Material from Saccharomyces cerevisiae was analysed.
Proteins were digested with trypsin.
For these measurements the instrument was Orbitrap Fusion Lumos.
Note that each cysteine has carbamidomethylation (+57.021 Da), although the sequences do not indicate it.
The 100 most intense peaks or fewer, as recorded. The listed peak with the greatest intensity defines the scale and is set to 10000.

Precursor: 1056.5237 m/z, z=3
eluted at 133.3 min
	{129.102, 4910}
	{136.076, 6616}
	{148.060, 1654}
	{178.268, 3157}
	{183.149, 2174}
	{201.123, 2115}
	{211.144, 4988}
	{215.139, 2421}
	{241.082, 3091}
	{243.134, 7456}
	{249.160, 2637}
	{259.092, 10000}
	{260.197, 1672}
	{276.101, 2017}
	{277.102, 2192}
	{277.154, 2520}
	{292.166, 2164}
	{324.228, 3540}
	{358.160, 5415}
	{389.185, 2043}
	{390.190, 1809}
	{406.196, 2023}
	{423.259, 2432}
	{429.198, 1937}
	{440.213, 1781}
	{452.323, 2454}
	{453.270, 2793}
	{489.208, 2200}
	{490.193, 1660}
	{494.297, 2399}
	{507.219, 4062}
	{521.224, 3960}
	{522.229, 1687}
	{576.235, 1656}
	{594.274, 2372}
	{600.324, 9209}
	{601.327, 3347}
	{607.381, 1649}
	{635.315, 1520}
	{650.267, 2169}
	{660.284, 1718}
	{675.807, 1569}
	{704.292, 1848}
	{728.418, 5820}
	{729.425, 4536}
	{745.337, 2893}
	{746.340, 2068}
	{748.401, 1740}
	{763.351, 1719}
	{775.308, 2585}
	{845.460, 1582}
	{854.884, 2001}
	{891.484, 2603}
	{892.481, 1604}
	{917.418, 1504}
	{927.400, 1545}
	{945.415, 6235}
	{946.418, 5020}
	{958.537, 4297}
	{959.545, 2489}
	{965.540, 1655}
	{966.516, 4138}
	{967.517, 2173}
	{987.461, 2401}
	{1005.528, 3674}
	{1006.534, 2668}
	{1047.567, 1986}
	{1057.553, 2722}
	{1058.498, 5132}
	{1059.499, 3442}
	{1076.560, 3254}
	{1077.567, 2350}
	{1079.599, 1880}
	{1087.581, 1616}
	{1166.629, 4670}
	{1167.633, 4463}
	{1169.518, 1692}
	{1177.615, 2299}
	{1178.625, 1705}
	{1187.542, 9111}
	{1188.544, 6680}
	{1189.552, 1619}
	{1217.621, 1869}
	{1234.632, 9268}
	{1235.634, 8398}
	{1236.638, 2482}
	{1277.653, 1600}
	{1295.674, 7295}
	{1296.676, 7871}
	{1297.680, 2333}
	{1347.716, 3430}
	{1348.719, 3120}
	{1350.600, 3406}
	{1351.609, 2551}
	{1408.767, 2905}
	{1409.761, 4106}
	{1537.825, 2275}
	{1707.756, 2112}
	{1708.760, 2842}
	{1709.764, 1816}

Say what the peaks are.
y1 +E 148.060
y2 +E 277.102
y5 +PLI 600.324
y6 +K 728.418
y7 +Y 891.484
y8 +N 1005.528
y9 +A 1076.560
y10 +T 1177.615
y11 +G 1234.632
y12 +I 1347.716
b6 660.284
b7 +D 775.308
b9 +GL 945.415
b10 +L 1058.498
b11 +E 1187.542
b11^2+ 594.274
b12 +Y 1350.600
b12^2+ 675.807
b15 +LED 1707.756
y2-18 259.092
b4-18 440.213
b9-18 927.400
b18-17^2+ 987.461
a9 917.418
int. PLI 324.228
int. LED 358.160
int. LEY 406.196
int. KPLI 452.323
int. PLIE 453.270
int. YLED 521.224
immonium Y 136.076
int. YLED M+1 522.229
y5 M+1 601.327
y6 M+1 729.425
y7 M+1 892.481
b9 M+1 946.418
y8 M+1 1006.534
b10 M+1 1059.499
y9 M+1 1077.567
y10 M+1 1178.625
b11 M+1 1188.544
b11 M+2 1189.552
y11 M+1 1235.634
y11 M+2 1236.638
y12 M+1 1348.719
b12 M+1 1351.609
b15 M+1 1708.760
b15 M+2 1709.764

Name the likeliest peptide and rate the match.
1. AEKESDDGLLEYLEDIIGTANYKPLIEE | 99%

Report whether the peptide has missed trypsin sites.
Missed after K3; count 1.